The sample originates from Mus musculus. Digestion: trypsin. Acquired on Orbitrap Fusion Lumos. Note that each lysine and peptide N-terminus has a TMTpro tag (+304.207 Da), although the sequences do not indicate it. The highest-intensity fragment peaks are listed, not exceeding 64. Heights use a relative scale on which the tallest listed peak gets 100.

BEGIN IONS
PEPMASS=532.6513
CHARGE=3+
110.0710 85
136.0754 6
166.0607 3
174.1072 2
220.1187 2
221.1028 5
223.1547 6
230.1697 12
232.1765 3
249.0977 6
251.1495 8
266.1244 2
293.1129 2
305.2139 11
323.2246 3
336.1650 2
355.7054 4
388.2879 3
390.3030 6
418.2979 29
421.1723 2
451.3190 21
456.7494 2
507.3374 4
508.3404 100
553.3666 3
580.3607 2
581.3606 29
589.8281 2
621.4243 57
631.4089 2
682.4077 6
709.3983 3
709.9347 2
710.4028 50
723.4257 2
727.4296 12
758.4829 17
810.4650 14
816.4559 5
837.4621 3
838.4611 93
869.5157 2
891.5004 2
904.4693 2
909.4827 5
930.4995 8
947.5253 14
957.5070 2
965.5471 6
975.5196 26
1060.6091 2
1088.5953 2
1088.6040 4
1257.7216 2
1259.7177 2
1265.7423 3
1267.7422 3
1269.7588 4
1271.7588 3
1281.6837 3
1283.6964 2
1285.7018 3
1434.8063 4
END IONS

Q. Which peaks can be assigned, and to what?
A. {"imm(H)": 110.0710, "imm(Y)": 136.0754, "int(HL-CO)": 223.1547, "int(HL)": 251.1495, "int(QH)": 266.1244, "int(YE)": 293.1129, "intact tag": 305.2139, "a(1)": 390.3030, "b(1)": 418.2979, "int(YEQ)": 421.1723, "y(1)": 451.3190, "y(2)": 508.3404, "a(2)": 553.3666, "b(2)": 581.3606, "y(7)^2+": 589.8281, "y(3)": 621.4243, "a(3)": 682.4077, "b(3)": 710.4028, "y(4)": 758.4829, "a(4)": 810.4650, "b(4)": 838.4611, "y(5)-NH3": 869.5157, "a(5)": 947.5253, "b(5)-H2O": 957.5070, "b(5)": 975.5196, "a(6)": 1060.6091, "b(6)": 1088.6040}

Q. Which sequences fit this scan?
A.
1. LYEQHLGK | 0.99

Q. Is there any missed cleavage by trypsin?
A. It has none.

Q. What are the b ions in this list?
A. b1, b2, b3, b4, b5 and b6.

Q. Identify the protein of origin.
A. Myosin-2 (Myh2, G3UW82), residues 555 to 562 (not unique: other genes encoding it, 2).